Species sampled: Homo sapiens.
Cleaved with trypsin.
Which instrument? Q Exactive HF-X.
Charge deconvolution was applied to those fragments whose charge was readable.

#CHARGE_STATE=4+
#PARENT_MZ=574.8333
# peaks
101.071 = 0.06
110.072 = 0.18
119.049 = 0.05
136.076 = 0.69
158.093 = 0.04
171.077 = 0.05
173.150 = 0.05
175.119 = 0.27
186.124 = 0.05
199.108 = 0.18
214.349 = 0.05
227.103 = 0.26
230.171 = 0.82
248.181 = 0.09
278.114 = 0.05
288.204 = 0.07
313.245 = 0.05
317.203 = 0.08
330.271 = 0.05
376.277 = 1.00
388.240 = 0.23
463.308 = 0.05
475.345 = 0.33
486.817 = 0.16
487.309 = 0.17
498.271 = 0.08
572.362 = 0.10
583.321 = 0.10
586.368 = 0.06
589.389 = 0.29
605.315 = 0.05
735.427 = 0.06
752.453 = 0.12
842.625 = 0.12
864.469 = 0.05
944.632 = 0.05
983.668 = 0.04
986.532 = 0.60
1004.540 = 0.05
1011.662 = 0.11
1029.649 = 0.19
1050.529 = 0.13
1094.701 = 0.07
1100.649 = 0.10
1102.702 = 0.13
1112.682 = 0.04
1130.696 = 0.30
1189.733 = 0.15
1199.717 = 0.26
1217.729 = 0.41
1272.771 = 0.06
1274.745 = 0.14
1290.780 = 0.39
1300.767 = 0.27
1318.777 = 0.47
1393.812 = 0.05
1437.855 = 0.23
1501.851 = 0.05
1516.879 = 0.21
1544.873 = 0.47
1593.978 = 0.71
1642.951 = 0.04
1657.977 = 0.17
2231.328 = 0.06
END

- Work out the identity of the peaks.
  376.277,y1
475.345,y2
589.389,y3
752.453,y4
317.203,b1
388.240,b2
487.309,b3
486.817,b5^2
1029.649,b6
1130.696,b7
1217.729,b8
1318.777,b9
1544.873,b11
572.362,y3-NH3
735.427,y4-NH3
864.469,y5-NH3
1112.682,b7-H2O
1199.717,b8-H2O
1300.767,b9-H2O
1102.702,a7
1189.733,a8
1290.780,a9
1516.879,a11
199.108,int TP
227.103,int PE
278.114,int YN
101.071,imm. Q
136.076,imm. Y
230.171,cleaved tag

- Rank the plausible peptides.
  (+229.16)-SAVQK(+229.16)GTSTPEYNVK(+229.16)
P(correct): 0.99
Could also be: none

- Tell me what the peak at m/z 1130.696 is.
  That's b7 at m/z 1130.696, in other words the first 7 residues (SAVQKGT), charge 1+.

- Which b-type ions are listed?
  b1, b2, b3, b5, b6, b7, b8, b9 and b11.